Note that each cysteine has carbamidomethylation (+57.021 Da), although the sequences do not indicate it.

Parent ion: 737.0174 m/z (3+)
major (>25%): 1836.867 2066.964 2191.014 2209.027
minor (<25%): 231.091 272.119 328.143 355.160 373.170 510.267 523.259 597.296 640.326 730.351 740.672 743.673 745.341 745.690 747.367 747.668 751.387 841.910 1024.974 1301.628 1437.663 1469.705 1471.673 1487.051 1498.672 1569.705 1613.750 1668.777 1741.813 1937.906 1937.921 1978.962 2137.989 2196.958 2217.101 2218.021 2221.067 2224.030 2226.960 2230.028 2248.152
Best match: AAETPAVASCWSGPQVSPEHK (90%)
Explained intensity: 74% | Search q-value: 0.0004 | Protein: Serine/arginine repetitive matrix protein 2 (Srrm2, Q8BTI8) | Position in protein: 1253-1273 | Taxon: Mus musculus | Neutral mass: 2208.030 Da | Order not fixed by the main ion series: P5-A6, S9-V16, P18-K21
Peak identities:
m/z 510.267: y4
m/z 597.296: y5
m/z 1498.672: y13
m/z 1569.705: y14
m/z 1668.777: y15
m/z 1836.867: y17
m/z 1937.921: y18
m/z 2066.964: y19
m/z 2137.989: y20
m/z 272.119: b3
m/z 373.170: b4
m/z 640.326: b7
m/z 1024.974: y19-H2O++
m/z 355.160: b4-H2O
m/z 2209.027: precursor

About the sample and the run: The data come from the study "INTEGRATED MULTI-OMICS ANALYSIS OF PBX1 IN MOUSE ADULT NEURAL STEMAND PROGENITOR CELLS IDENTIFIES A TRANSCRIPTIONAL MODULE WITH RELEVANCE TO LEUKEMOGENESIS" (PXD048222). Species sampled: Mus musculus. Proteins lysed in SDS/urea, reduced with TCEP, alkylated with iodoacetamide, digested on S-Trap micro columns with trypsin/Lys-C, desalted on C18 SPE; LC-MS/MS on timsTOF Pro 2; replicate 1 in one batch, replicates 2-3 in a second batch. Proteins were cut into peptides with trypsin. MS used: timsTOF Pro 2. Processing: isotope clusters collapsed and converted to charge 1; other peaks left as measured.